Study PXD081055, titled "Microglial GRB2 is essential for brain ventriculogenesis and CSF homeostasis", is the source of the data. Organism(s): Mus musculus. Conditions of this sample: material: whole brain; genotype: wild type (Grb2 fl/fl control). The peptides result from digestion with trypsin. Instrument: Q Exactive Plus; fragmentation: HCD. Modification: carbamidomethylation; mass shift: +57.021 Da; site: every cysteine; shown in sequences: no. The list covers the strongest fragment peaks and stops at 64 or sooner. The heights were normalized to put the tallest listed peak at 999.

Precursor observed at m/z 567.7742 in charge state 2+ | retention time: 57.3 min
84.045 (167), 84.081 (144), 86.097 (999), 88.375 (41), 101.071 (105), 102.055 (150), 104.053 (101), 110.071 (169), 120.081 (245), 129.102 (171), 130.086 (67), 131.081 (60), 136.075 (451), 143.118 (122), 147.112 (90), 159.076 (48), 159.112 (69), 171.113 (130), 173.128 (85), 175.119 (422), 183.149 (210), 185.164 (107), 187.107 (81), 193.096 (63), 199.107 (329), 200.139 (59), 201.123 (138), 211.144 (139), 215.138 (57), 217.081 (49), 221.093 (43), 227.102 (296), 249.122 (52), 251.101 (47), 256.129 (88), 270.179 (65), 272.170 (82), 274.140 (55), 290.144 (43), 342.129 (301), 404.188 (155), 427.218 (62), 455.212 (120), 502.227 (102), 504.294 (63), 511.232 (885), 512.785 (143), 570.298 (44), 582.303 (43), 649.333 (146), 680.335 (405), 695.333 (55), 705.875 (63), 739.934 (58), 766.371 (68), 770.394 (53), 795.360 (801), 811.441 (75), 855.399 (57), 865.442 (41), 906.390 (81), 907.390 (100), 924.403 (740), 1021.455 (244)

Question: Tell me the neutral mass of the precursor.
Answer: The value is 1133.534 Da, the product of (m/z − 1.00728) and 2.

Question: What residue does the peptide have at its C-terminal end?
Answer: Arginine (R).

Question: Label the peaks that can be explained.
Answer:
84.045	immonium E-H2O
86.097	immonium L/I
102.055	immonium E
136.075	immonium Y
175.119	y1
183.149	a2
199.107	internal PE-CO
211.144	b2
227.102	internal PE
290.144	y2
342.129	internal PED
404.188	y3
427.218	a4
455.212	b4
502.227	y8-H2O^2+
511.232	y8^2+
680.335	y5
795.360	y6
906.390	y7-H2O
924.403	y7
1021.455	y8

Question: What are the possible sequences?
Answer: LPEDLYNDR
Conf.: high, 99%

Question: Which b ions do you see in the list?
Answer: b2 and b4.

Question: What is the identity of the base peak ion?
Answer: Identity of m/z 86.097: immonium L/I - the immonium ion of leucine or isoleucine.

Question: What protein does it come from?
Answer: Cytochrome b-c1 complex subunit 7 (Uqcrb, Q9D855), residues 51 to 59.